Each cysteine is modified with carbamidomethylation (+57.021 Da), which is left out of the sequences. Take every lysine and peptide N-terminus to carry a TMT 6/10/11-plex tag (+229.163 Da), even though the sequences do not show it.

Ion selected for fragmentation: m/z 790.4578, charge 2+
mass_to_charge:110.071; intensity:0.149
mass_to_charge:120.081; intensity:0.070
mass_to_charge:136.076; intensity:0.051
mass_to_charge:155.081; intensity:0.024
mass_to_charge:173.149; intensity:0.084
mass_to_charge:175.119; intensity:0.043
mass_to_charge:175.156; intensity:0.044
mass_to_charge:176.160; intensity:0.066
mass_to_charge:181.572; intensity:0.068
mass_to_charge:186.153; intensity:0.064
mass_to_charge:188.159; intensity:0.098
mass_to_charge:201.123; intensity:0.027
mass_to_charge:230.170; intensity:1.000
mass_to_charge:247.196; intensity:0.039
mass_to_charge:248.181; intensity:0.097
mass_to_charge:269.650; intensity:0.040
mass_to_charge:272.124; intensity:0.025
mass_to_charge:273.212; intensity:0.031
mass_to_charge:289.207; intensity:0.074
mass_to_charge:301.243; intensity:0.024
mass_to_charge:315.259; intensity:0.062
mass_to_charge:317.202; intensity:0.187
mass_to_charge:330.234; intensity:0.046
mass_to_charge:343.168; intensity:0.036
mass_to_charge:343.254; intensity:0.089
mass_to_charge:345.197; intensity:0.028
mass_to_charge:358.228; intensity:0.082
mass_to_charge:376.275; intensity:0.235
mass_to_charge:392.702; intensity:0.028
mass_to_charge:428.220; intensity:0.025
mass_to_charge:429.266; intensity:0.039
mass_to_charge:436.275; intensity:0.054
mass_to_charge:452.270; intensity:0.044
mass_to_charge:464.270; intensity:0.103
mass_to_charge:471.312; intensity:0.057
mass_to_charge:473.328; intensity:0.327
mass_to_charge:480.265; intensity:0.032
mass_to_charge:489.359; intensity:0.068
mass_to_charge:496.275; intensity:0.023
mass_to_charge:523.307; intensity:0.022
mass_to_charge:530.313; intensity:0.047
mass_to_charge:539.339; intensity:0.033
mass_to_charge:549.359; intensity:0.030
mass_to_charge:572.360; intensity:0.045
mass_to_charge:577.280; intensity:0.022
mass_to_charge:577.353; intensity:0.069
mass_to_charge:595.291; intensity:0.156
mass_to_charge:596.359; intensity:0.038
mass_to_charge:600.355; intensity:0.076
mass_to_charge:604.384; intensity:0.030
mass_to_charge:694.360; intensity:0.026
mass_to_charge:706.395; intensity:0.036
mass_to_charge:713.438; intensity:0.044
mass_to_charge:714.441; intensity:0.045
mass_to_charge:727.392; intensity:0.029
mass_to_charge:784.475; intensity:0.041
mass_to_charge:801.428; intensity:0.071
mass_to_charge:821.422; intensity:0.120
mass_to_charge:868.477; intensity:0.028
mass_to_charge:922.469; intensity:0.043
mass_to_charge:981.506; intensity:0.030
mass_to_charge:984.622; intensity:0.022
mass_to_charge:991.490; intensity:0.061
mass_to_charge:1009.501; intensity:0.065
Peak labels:
ion	m/z
y1+ +K	376.275
y2+ +Y	539.339
y3+ +G	596.359
b1+ +L	343.254
b2+ +Q	471.312
b3+ +E	600.355
b4+ +L	713.438
b5+ +A	784.475
a1+	315.259
a3+	572.360
Y immonium	136.076
tag ion	230.170
Rank 1: LQELAAEGYK 99%
Calculated monoisotopic mass: 1578.9023 Da
Bond coverage: 8 of 9
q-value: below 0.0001
Protein: Bifunctional polynucleotide phosphatase/kinase (Pnkp, Q9JLV6)
Taxon: Mus musculus
Likely co-fragmented peptide: QATVGDVNTDRPGLLDLK, charge 3, m/z 790.78; its peaks: b2+ 429.266, y2+ 489.359, b3+ 530.313, y3+ 604.384, b6+ 801.428, y7+ 984.622

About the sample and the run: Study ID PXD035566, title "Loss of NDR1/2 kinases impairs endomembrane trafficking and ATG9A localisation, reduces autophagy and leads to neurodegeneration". The sample is from Mus musculus. Conditions of this sample: strain: C57BL/6J background; material: hippocampus; time: postnatal day 20; extract: total proteome (phospho-enrichment flow-through), high-pH reversed-phase fraction; tmt mix: 5 control and 5 Ndr1/2 double knockout hippocampi; fraction: high-pH fraction 4. Enzymatic digestion was performed using trypsin. Data were collected with HCD fragmentation on Orbitrap Eclipse.